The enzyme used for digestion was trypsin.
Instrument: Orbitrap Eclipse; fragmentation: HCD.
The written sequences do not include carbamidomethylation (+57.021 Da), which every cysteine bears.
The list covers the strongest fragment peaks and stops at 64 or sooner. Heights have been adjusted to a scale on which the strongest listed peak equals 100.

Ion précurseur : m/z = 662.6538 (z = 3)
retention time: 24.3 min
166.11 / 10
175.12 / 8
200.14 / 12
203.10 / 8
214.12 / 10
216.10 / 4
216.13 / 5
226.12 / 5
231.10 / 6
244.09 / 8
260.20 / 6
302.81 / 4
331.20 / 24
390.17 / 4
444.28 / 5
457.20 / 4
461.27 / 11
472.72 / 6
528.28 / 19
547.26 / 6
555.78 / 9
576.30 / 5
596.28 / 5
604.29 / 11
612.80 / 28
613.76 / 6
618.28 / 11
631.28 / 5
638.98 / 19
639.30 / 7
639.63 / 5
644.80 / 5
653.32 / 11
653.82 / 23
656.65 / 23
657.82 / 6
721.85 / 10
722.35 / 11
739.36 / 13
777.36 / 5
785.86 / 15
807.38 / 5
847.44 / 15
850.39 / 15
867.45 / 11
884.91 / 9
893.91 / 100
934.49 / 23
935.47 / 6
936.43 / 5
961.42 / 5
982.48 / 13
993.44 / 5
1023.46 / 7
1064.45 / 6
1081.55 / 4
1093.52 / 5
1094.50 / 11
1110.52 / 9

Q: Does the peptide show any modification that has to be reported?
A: No.

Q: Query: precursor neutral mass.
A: The neutral mass is 1984.940 Da, from (m/z − 1.00728) × 3.

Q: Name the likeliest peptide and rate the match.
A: AKSEQQLQEEEEPERR
Chance of being right: 99%

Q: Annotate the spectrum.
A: 166.11 [y2 2+], 175.12 [y1], 200.14 [b2], 472.72 [y7 2+], 638.98 [y15 3+], 656.65 [p-H2O 3+], 657.82 [y10 2+], 721.85 [y11 2+], 722.35 [y11 2+ isotope], 777.36 [y12-NH3 2+], 850.39 [y13 2+], 884.91 [y14-H2O 2+], 893.91 [y14 2+]
Probable second peptide in the scan: SSSQSSTSQLPSK/2 at m/z 662.32, with 331.20 [y3], 444.28 [y4], 847.44 [y8], 993.44 [b10]